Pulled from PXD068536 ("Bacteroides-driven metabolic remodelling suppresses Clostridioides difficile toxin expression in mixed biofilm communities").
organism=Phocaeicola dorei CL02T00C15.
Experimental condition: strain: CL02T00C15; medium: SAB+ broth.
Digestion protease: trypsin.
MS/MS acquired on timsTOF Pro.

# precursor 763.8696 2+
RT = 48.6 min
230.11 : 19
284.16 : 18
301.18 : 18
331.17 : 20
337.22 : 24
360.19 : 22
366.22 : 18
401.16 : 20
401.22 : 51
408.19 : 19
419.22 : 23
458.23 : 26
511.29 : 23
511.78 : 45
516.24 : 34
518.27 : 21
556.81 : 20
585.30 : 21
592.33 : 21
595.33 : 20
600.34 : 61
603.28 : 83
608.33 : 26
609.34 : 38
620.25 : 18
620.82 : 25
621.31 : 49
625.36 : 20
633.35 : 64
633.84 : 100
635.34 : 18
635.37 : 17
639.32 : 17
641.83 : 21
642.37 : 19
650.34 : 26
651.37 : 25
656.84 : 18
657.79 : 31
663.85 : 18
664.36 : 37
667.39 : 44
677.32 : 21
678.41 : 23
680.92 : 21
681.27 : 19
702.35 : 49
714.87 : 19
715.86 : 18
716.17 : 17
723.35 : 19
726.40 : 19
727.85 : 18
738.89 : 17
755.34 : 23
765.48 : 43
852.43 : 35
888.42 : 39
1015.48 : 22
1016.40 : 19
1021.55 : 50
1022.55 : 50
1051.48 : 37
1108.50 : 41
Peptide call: ATVFGYWVSDPER, 99%
Modifications: none
Molecular formula: C71H99N17O21
Monoisotopic mass: 1525.7201 Da
Cleavages seen: 7 of 12
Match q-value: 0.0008
Protein match: Glucose-1-phosphate thymidylyltransferase (rfbA, A0A5C6KRR6)
Position in protein: 133-145
Protein's organism: Phocaeicola dorei
Stretches of unproven order: A1-F4, P11-R13
Interpreted peaks:
230.11 : 19 [unknown]
284.16 : 18 [unknown]
301.18 : 18 [unknown]
331.17 : 20 [unknown]
337.22 : 24 [unknown]
360.19 : 22 [unknown]
366.22 : 18 [unknown]
401.16 : 20 [unknown]
401.22 : 51 [y3]
408.19 : 19 [unknown]
419.22 : 23 [b4]
458.23 : 26 [b5-H2O]
511.29 : 23 [unknown]
511.78 : 45 [unknown]
516.24 : 34 [y4]
518.27 : 21 [unknown]
556.81 : 20 [unknown]
585.30 : 21 [unknown]
592.33 : 21 [unknown]
595.33 : 20 [unknown]
600.34 : 61 [unknown]
603.28 : 83 [y5]
608.33 : 26 [unknown]
609.34 : 38 [unknown]
620.25 : 18 [unknown]
620.82 : 25 [unknown]
621.31 : 49 [b6-H2O]
625.36 : 20 [unknown]
633.35 : 64 [unknown]
633.84 : 100 [unknown]
635.34 : 18 [unknown]
635.37 : 17 [unknown]
639.32 : 17 [b6]
641.83 : 21 [unknown]
642.37 : 19 [unknown]
650.34 : 26 [unknown]
651.37 : 25 [unknown]
656.84 : 18 [unknown]
657.79 : 31 [unknown]
663.85 : 18 [unknown]
664.36 : 37 [unknown]
667.39 : 44 [unknown]
677.32 : 21 [unknown]
678.41 : 23 [unknown]
680.92 : 21 [unknown]
681.27 : 19 [unknown]
702.35 : 49 [y6]
714.87 : 19 [unknown]
715.86 : 18 [unknown]
716.17 : 17 [unknown]
723.35 : 19 [unknown]
726.40 : 19 [unknown]
727.85 : 18 [unknown]
738.89 : 17 [unknown]
755.34 : 23 [unknown]
765.48 : 43 [unknown]
852.43 : 35 [unknown]
888.42 : 39 [y7]
1015.48 : 22 [unknown]
1016.40 : 19 [unknown]
1021.55 : 50 [unknown]
1022.55 : 50 [unknown]
1051.48 : 37 [y8]
1108.50 : 41 [y9]